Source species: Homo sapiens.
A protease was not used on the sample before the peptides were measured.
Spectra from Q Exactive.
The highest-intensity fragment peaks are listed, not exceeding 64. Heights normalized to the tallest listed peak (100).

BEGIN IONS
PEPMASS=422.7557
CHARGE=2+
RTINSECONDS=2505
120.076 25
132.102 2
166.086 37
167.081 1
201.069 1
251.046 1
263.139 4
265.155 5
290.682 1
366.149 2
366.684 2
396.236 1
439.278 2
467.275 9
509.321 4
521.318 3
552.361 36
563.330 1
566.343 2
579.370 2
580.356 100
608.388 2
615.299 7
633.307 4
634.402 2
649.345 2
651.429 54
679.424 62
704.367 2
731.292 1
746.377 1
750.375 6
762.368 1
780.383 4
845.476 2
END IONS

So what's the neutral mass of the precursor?
The neutral mass is 843.497 Da, from (m/z − 1.00728) × 2.

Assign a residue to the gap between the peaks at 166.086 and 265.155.
The gap comes to 99.069. The residue that fits is valine (V), residue mass 99.068.

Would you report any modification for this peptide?
Negative.

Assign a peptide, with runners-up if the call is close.
1. APRAALVF: secure, 98%

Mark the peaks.
y1 (166.086), y2 (265.155), b4 (396.236), b5 (467.275), b6 (580.356), b6^2 (290.682), b7 (679.424), b6-NH3 (563.330), a5 (439.278), a6 (552.361), a7 (651.429), int(PRAAL) (509.321), int(PRAALV) (608.388)